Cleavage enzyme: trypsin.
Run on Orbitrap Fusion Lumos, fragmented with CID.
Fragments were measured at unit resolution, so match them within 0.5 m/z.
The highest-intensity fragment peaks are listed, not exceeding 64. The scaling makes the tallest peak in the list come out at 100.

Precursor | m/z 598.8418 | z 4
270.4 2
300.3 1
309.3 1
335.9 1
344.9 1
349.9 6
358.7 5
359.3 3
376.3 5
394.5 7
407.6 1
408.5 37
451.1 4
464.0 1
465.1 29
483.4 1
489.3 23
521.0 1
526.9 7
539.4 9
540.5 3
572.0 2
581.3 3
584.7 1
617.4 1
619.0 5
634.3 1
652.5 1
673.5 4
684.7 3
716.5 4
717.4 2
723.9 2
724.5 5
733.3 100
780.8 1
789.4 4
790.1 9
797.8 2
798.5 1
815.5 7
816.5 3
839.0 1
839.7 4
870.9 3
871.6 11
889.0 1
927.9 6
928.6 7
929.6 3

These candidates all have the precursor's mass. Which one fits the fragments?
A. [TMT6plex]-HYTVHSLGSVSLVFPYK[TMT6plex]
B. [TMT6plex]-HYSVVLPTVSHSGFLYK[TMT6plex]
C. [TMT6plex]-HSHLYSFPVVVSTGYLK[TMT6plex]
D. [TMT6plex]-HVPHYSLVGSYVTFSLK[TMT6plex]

Select B ([TMT6plex]-HYSVVLPTVSHSGFLYK[TMT6plex]). Ion types: b and y; matched: 6 for A, 27 for B, 6 for C and 5 for D.

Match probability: 99%
Peak assignments: 376.3 = y1, 539.4 = y2, 733.3 = y11^2, 489.3 = y11^3, 358.7 = b4^2, 815.5 = b5, 408.5 = b5^2, 928.6 = b6, 465.1 = b6^2, 870.9 = b14^2, 540.5 = y2 isotope, 816.5 = b5 isotope, 929.6 = b6 isotope